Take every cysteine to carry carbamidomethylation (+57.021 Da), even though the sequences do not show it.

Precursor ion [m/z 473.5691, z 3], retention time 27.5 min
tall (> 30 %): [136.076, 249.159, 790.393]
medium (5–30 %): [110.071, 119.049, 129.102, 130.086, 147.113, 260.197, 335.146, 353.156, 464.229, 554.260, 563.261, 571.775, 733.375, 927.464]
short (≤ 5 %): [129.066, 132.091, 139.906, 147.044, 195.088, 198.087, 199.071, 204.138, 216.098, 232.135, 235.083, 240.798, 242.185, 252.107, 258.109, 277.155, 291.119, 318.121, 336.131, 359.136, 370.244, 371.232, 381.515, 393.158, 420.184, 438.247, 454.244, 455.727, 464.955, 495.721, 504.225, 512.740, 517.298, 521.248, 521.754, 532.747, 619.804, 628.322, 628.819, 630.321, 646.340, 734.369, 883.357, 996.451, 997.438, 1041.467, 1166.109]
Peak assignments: 147.113 -> y1 | 260.197 -> y2 | 517.298 -> y4 | 646.340 -> y5 | 733.375 -> y6 | 790.393 -> y7 | 464.229 -> y8(2+) | 521.248 -> y9(2+) | 571.775 -> y10(2+) | 628.322 -> y11(2+) | 277.155 -> b2 | 129.102 -> y1-H2O | 130.086 -> y1-NH3 | 242.185 -> y2-H2O | 370.244 -> y3-H2O | 371.232 -> y3-NH3 | 512.740 -> y9-NH3(2+) | 563.261 -> y10-NH3(2+) | 619.804 -> y11-NH3(2+) | 249.159 -> a2 | 195.088 -> int HG | 198.087 -> int TN-H2O | 216.098 -> int TN | 252.107 -> int NH | 258.109 -> int EQ | 335.146 -> int TNH-H2O | 353.156 -> int TNH | 110.071 -> imm. H | 136.076 -> imm. Y | 521.754 -> y9(2+) 13C | 628.819 -> y11(2+) 13C
Best match: YITNHGSEEQIK 99%
PTMs: none | Molecular formula: C61H95N17O22 | Theoretical neutral mass: 1417.6838 Da | Explained intensity: 82% | Observed mass: 1417.685 Da | Residues whose order the peaks leave open: E9-Q10

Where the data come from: The sample under study is from Homo sapiens. Fragmentation by HCD.